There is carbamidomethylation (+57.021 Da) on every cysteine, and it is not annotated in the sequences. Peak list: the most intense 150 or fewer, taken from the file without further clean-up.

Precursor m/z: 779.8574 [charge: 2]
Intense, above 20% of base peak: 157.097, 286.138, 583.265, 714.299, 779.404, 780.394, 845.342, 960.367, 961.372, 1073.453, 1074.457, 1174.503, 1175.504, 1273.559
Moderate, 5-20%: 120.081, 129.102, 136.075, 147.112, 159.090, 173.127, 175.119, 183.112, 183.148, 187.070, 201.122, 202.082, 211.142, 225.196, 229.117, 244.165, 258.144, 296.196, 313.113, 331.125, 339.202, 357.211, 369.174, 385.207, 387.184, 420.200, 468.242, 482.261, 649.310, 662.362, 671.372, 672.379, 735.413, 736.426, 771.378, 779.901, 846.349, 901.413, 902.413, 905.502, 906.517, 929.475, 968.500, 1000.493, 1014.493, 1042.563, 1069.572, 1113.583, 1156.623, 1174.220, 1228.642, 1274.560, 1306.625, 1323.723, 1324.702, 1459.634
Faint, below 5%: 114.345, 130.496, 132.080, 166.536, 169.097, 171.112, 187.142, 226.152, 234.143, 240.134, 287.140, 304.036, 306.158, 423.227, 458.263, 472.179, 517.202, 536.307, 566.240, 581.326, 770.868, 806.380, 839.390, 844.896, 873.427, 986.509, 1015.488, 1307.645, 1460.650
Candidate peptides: not identified

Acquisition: Cleaved with trypsin. How were the spectra acquired? On Q Exactive HF, using HCD.